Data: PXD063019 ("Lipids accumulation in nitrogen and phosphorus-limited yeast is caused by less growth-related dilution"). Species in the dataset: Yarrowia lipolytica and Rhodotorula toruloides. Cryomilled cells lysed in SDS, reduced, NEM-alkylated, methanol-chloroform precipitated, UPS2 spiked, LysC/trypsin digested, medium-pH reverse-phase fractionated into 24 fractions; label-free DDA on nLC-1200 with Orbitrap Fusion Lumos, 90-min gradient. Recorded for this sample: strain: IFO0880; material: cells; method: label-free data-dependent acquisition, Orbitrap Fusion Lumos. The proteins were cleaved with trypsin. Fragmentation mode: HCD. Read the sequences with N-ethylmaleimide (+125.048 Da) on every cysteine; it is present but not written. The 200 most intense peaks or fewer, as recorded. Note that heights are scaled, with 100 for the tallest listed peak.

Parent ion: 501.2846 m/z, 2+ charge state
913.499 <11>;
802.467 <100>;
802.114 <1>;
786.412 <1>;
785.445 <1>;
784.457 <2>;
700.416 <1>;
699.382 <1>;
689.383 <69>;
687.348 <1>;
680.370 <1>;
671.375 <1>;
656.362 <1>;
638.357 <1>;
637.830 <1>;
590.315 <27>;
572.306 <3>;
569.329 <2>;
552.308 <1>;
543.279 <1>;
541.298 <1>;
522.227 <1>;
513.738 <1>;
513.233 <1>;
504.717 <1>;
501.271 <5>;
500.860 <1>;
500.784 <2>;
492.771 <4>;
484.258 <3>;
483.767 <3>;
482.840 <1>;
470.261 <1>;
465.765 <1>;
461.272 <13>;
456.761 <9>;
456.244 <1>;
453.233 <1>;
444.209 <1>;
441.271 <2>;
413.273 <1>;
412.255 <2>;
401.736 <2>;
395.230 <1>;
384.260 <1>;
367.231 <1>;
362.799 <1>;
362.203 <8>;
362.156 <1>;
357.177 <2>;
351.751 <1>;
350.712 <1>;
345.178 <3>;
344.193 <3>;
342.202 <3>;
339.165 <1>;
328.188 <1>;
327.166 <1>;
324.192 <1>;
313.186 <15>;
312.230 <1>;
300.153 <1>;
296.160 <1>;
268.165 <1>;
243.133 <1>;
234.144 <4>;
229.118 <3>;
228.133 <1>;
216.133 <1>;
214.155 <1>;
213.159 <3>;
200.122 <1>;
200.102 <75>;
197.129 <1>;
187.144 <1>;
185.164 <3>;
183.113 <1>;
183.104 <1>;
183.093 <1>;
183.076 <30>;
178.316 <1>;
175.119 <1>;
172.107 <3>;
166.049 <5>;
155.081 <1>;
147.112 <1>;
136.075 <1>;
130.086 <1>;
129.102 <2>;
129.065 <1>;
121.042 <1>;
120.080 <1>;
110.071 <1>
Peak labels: 129.10 = y1-H2O | 130.09 = y1-NH3 | 147.11 = y1 | 172.11 = a2 | 183.08 = b2-NH3 | 185.16 = int IV-CO | 200.10 = b2 | 213.16 = int IV | 216.13 = y2-H2O | 228.13 = int VQ | 229.12 = int VE | 234.14 = y2 | 296.16 = b3-NH3 | 313.19 = b3 | 324.19 = int IVE-H2O | 328.19 = int VEV | 339.17 = int EVQ-H2O | 342.20 = int IVE | 344.19 = y3-H2O | 345.18 = y3-NH3 | 357.18 = int EVQ | 362.20 = y3 | 384.26 = a4 | 395.23 = b4-NH3 | 401.74 = y7(2+) | 412.26 = b4 | 441.27 = int IVEV | 444.21 = int EVQS | 456.24 = int VEVQ | 456.76 = y8-H2O(2+) | 461.27 = y4 | 465.77 = y8(2+) | 470.26 = int QIVE | 492.77 = prec-NH3(2+) | 541.30 = b5 | 572.31 = y5-H2O | 590.32 = y5 | 671.38 = y6-H2O | 689.38 = y6 | 784.46 = y7-H2O | 785.45 = y7-NH3 | 802.47 = y7 | 913.50 = y8-NH3
Rank 1: AQIVEVQSK
How sure: almost certain, 99%
Close rivals: none
Mods: none | Explained intensity: 89% | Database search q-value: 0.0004 | Protein match: Mitochondrial protein Pet127-domain containing protein (FGENESH: predicted gene_5.397, A0A0K3CIE5) | Residues: 1003-1011 | Measured neutral mass: 1000.555 Da | Stretches of unproven order: none